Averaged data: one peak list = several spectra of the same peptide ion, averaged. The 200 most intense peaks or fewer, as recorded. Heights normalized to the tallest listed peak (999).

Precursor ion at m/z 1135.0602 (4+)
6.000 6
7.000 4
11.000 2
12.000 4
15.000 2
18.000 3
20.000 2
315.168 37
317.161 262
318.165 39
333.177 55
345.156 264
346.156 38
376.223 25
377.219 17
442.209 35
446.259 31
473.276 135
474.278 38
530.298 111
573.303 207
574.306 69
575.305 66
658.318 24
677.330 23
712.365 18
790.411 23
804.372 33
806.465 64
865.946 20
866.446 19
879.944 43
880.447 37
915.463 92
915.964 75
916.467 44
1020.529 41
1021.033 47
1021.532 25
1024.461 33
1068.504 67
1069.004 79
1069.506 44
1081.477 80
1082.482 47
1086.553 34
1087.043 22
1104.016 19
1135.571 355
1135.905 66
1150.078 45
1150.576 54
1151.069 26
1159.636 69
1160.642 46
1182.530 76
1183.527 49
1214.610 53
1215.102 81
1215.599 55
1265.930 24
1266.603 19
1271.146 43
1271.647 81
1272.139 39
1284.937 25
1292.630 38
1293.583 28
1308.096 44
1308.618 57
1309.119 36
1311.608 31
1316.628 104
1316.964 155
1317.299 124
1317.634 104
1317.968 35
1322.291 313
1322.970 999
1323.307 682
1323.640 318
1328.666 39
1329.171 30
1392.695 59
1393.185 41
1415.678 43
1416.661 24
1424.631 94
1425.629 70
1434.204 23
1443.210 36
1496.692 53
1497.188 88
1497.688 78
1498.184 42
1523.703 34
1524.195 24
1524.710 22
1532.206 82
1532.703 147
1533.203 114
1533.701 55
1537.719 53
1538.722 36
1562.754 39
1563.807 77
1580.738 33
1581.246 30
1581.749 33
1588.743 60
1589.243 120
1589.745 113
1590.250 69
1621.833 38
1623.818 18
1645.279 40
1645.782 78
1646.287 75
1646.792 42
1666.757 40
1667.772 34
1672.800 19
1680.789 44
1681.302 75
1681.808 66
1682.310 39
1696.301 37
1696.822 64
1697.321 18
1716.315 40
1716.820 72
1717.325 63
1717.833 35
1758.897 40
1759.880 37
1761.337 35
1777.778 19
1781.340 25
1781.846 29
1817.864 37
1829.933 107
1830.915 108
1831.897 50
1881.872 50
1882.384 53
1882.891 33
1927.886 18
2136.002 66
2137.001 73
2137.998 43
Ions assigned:
1424.63,y13
1081.48,y10
1182.53,y11
1425.63,y13 M+1
333.18,y3
1537.72,y14
1183.53,y11 M+1
1082.48,y10 M+1
1666.76,y15
315.17,y3-H2O
1538.72,y14 M+1
1667.77,y15 M+1
1024.46,y9
804.37,y7
446.26,y4
1777.78,y16-NH3
Top hit: VELSKIGSFEAALLAYVDRDHAPLM(+15.99)QEINQTGGYNDEIEGK
ID confidence: low, 55%
Not ruled out: other - low, 45%

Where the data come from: The specimen is from Escherichia coli. The peptide ions were fragmented by HCD.